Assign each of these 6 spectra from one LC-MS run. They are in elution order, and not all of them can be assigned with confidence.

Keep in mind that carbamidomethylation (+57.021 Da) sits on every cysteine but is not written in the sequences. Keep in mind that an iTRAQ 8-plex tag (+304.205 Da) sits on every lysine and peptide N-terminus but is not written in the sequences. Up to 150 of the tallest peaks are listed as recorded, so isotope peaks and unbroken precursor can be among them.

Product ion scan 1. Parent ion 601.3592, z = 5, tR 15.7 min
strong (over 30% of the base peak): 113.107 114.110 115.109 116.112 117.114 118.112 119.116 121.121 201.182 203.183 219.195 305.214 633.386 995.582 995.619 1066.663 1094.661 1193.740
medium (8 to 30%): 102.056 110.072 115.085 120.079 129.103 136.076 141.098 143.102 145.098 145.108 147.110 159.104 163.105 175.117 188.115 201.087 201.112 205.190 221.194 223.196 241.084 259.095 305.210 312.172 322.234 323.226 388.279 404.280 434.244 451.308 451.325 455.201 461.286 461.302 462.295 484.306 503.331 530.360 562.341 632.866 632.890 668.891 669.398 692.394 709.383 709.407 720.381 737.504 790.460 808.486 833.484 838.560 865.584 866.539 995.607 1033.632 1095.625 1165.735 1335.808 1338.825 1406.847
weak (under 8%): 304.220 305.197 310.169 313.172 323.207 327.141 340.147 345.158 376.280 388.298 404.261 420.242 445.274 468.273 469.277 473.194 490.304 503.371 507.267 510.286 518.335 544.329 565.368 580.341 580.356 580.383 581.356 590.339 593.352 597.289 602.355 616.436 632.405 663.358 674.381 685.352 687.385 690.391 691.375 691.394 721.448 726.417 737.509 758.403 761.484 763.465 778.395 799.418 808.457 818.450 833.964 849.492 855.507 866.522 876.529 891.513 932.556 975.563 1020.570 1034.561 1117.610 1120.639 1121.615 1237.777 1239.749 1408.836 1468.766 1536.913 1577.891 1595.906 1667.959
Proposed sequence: KEEVVAAAEEPKVEEK picked at isotope +1
Certainty: confident, 99%
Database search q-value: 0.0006 | Protein's organism: Arachis hypogaea | Observed mass: 3001.760 Da (M+1 peak)
Fragment matches: 995.582 -> y13-NH3++, 119.116 -> reporter ion, 1094.661 -> b4+, 1193.740 -> b5+, 116.112 -> reporter ion, 117.114 -> reporter ion, 113.107 -> reporter ion, 121.121 -> reporter ion, 115.109 -> reporter ion, 305.214 -> intact tag, 118.112 -> reporter ion, 114.110 -> reporter ion, 1335.808 -> b7+, 451.325 -> y1+, 632.890 -> b6++, 709.407 -> y3+, 866.539 -> b2+, 102.056 -> imm(E), 562.341 -> y2-H2O+, 1165.735 -> a5+, 790.460 -> y4-H2O+, 1406.847 -> b8+, 808.486 -> y4+, 995.607 -> b3+, 692.394 -> y3-H2O+ iso1, 838.560 -> a2+, 691.394 -> y3-H2O+, 581.356 -> y2+ iso1, 737.509 -> b1+, 580.356 -> y2+, 1577.891 -> y8-H2O+, 833.964 -> y9++, 1595.906 -> y8+

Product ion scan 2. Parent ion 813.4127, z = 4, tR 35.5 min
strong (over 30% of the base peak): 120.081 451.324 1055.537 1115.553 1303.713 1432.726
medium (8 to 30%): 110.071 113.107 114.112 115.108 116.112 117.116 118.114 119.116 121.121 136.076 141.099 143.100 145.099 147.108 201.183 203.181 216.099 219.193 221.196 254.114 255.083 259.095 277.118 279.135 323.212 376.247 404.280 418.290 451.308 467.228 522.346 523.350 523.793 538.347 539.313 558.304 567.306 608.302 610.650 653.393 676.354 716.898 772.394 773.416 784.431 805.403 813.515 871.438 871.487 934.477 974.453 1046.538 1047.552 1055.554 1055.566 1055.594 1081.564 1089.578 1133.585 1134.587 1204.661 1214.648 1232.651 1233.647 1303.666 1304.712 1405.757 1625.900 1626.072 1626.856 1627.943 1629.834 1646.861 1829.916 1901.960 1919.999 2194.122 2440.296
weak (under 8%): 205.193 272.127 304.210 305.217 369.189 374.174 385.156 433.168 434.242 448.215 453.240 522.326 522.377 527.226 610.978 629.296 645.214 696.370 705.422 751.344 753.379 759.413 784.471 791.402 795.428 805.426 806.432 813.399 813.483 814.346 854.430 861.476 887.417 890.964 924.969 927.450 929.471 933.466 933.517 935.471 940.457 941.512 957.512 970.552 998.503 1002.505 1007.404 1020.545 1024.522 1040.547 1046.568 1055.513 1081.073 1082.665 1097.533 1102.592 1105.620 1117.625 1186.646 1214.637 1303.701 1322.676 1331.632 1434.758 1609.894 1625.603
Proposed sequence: AYHEQLSVAEITNSAFEPSSMMAK picked at isotope +1
Certainty: likely, 70%
Next best: AYHEQLSVAEITN[Deamidated]SAFEPSSMMAK [unlikely, 15%]
Deamidation and a 13C precursor both add about 1 Da.
Protein's organism: Arachis hypogaea | Observed mass: 3249.622 Da (M+1 peak)
Fragment matches under the best match: 1432.726 -> b10+, 451.324 -> y1+, 1115.553 -> b7-H2O+, 1214.648 -> b8-H2O+, 136.076 -> imm(Y), 118.114 -> reporter ion, 1055.554 -> y7+, 653.393 -> y3+, 116.112 -> reporter ion, 115.108 -> reporter ion, 114.112 -> reporter ion, 773.416 -> b11++, 113.107 -> reporter ion, 1134.587 -> b7+ iso1, 1646.861 -> b12+, 376.247 -> b1+, 522.346 -> y2+, 539.313 -> b2+, 1829.916 -> b14-H2O+, 1232.651 -> b8+, 119.116 -> reporter ion, 1901.960 -> b15-NH3+, 121.121 -> reporter ion, 1304.712 -> b9+ iso1, 934.477 -> b5+ iso1, 567.306 -> b7++, 110.071 -> imm(H), 784.431 -> y4+, 1046.538 -> b6+, 1629.834 -> b12-NH3+, 1133.585 -> b7+, 1233.647 -> b8+ iso1, 117.116 -> reporter ion, 523.350 -> y2+ iso1, 805.403 -> b4+, 1204.661 -> a8+, 1331.632 -> y9+, 1303.701 -> b9+, 854.430 -> y5-NH3+, 1024.522 -> b16-H2O++, 933.466 -> b5+

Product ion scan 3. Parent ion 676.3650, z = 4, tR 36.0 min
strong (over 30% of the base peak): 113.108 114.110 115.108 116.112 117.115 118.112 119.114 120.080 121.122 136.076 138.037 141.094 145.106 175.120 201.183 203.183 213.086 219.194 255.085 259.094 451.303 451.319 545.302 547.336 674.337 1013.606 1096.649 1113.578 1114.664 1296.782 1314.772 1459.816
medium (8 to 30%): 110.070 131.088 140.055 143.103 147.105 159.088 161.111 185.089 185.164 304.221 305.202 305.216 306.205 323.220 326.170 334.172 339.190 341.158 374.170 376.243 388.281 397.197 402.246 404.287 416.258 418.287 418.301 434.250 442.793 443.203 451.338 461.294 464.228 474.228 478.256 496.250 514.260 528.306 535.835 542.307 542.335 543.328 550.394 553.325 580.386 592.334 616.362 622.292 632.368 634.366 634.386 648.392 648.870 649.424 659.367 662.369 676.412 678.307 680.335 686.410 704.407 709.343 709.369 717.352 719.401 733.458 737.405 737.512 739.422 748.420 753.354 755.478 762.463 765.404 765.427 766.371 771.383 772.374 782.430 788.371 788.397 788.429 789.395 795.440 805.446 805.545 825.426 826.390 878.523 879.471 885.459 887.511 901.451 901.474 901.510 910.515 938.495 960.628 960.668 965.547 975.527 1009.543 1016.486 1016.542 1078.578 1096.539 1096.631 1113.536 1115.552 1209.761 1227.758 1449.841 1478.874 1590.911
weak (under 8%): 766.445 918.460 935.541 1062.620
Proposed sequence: EIISWIDESVLPN[Deamidated]NGLEVTLR
Certainty: possible, 40%
Next best: EIISWIDESVLPNN[Deamidated]GLEVTLR [unlikely, 5%]
These differ only in where the modification sits.
Observed mass: 2701.431 Da
Fragment matches under the best match: 1113.578 -> y10+, 113.108 -> reporter ion, 115.108 -> reporter ion, 121.122 -> reporter ion, 116.112 -> reporter ion, 118.112 -> reporter ion, 117.115 -> reporter ion, 175.120 -> y1+, 119.114 -> reporter ion, 547.336 -> b2+, 114.110 -> reporter ion, 159.088 -> imm(W), 1096.539 -> y10-NH3+, 434.250 -> b1+, 901.510 -> y8+, 1016.542 -> y9+, 1078.578 -> y19++, 885.459 -> y16++

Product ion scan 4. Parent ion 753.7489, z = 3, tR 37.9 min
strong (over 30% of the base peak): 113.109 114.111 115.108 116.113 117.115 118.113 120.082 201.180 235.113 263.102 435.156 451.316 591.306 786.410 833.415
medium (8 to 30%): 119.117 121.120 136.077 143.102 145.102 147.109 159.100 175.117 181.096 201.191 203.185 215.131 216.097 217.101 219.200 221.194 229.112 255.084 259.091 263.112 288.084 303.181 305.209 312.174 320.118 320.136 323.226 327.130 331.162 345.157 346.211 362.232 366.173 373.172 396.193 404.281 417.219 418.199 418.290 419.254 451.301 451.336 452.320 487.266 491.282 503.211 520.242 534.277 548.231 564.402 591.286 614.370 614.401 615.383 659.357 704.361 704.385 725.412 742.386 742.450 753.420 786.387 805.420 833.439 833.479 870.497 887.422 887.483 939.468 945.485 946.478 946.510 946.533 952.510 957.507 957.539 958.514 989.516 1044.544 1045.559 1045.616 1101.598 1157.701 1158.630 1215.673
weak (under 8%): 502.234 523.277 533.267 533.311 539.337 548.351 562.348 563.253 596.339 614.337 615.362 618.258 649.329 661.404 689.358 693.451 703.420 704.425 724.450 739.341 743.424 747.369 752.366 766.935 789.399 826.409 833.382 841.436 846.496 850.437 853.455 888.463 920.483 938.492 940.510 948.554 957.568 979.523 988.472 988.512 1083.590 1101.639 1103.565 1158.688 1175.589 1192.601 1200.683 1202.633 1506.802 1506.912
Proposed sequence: NN[Deamidated]GIELVLLTTPTTPTNR
Certainty: probable, 85%
Error: -7.8 ppm | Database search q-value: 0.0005 | Observed mass: 2258.225 Da
Fragment matches: 113.109 -> reporter ion, 117.115 -> reporter ion, 115.108 -> reporter ion, 116.113 -> reporter ion, 118.113 -> reporter ion, 114.111 -> reporter ion, 786.410 -> y7+, 591.306 -> b3+, 119.117 -> reporter ion, 946.510 -> b6+, 833.439 -> b5+, 534.277 -> b2+, 704.385 -> b4+, 175.117 -> y1+, 487.266 -> y4+, 1101.598 -> y10+, 121.120 -> reporter ion, 419.254 -> b1+, 614.337 -> y17+++, 689.358 -> y6+, 988.512 -> y9+, 1158.688 -> b8+, 1083.590 -> y10-H2O+

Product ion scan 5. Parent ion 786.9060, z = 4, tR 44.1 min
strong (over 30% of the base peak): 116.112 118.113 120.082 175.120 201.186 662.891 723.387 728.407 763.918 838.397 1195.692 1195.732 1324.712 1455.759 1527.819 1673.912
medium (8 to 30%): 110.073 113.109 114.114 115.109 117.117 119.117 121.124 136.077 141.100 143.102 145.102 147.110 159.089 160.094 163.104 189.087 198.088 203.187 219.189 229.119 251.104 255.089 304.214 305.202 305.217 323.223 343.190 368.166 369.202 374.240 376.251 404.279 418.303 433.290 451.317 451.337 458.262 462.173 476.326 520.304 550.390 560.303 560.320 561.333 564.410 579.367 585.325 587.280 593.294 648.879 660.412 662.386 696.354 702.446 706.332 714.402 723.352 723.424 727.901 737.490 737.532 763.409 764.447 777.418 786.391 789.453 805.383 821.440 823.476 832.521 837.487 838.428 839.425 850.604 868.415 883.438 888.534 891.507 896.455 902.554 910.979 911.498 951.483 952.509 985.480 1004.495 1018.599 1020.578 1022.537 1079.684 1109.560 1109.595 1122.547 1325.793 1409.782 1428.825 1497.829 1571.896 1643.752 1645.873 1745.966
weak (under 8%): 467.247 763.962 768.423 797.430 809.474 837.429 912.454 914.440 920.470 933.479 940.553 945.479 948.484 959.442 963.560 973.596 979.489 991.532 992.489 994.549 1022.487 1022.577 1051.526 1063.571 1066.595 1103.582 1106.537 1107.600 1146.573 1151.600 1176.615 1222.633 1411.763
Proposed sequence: KLTEDEMAFFSQSALN[Deamidated]YSNLAR
Certainty: confident, 99%
Error: -3.5 ppm | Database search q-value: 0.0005 | Protein's organism: Arachis hypogaea | Observed mass: 3143.595 Da
Fragment matches: 838.397 -> y7+, 763.918 -> b8++, 723.387 -> y6+, 662.891 -> b6++, 1673.912 -> b9+, 116.112 -> reporter ion, 728.407 -> b7++, 175.120 -> y1+, 118.113 -> reporter ion, 1195.732 -> b5+, 113.109 -> reporter ion, 117.117 -> reporter ion, 115.109 -> reporter ion, 136.077 -> imm(Y), 119.117 -> reporter ion, 1109.560 -> y10+, 951.483 -> y8+, 1022.537 -> y9+, 114.114 -> reporter ion, 305.217 -> intact tag, 910.979 -> b10++, 850.604 -> b2+, 476.326 -> b3++, 560.320 -> y5+, 467.247 -> y8-H2O++, 933.479 -> y8-H2O+

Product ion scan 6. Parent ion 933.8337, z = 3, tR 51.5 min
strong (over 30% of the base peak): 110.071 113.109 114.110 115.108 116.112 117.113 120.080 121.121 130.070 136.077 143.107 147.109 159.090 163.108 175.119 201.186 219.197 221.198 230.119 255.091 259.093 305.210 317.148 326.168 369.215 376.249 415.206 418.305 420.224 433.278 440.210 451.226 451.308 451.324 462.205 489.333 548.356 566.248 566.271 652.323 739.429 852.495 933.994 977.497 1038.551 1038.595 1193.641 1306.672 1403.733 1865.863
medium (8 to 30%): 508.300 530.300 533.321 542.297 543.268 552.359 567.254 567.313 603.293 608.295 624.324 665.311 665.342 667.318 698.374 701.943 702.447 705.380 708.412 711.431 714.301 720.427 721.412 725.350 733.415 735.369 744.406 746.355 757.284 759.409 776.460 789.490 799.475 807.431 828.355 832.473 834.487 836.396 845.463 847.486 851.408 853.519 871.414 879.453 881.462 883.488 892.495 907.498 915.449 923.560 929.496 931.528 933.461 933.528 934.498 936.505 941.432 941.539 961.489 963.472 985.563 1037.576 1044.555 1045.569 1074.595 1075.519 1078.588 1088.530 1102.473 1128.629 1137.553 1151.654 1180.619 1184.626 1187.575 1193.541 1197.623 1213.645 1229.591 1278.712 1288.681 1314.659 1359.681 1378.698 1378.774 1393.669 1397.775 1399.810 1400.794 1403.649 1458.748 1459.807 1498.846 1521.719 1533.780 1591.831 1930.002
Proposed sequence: AIYSIADISGTPLTEGQIVN[Deamidated]FER
Certainty: confident, 98%
Error: +5.3 ppm | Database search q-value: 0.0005 | Observed mass: 2798.479 Da
Fragment matches: 451.226 -> y3+, 115.108 -> reporter ion, 113.109 -> reporter ion, 739.429 -> b4+, 136.077 -> imm(Y), 566.248 -> y4+, 376.249 -> b1+, 175.119 -> y1+, 116.112 -> reporter ion, 489.333 -> b2+, 117.113 -> reporter ion, 114.110 -> reporter ion, 1038.595 -> b7+, 121.121 -> reporter ion, 1306.672 -> y11+, 1403.733 -> y12+, 305.210 -> intact tag, 369.215 -> internal GTPL, 963.472 -> y8+, 721.412 -> b4-H2O+, 1075.519 -> y9-NH3+, 665.311 -> y5+, 834.487 -> b5-H2O+, 711.431 -> a4+, 1151.654 -> b8+, 923.560 -> b6+, 881.462 -> y16++, 1378.774 -> b11-H2O+, 567.254 -> y4+ iso1

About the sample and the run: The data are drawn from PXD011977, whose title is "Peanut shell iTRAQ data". The sample was obtained from Arachis hypogaea. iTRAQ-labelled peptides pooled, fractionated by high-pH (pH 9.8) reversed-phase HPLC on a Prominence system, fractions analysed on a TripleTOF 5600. Peptides were produced with trypsin as the protease. Mass spectrometer used: TripleTOF 5600.